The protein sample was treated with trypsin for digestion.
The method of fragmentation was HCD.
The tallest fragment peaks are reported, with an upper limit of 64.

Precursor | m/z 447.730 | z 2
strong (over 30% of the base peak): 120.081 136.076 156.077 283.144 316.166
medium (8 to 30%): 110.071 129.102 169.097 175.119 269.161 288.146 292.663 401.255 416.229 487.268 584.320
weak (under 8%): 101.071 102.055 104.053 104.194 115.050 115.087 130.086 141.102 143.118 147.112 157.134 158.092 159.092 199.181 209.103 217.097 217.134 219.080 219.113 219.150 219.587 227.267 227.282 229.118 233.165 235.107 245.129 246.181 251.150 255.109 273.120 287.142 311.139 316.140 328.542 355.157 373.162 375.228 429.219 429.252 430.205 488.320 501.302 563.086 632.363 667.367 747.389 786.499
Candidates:
  FYPAFIH, probability 99%
Molecular formula: C47H59N9O9 | Calculated mass: 893.4436 Da | Intensity explained: 76% | Precursor neutral mass: 893.445 Da | Peptide ends: one end was not made by the enzyme
What each peak is:
- 156.077: y_1
- 269.161: y_2
- 416.229: y_3
- 487.268: y_4
- 584.320: y_5
- 292.663: y_5++
- 747.389: y_6
- 311.139: b_2
- 251.150: y_2-H2O
- 283.144: a_2
- 141.102: int(PA-CO)
- 169.097: int(PA)
- 219.113: int(AF)
- 316.166: int(PAF)
- 429.252: int(PAFI)
- 110.071: H immonium
- 120.081: F immonium
- 136.076: Y immonium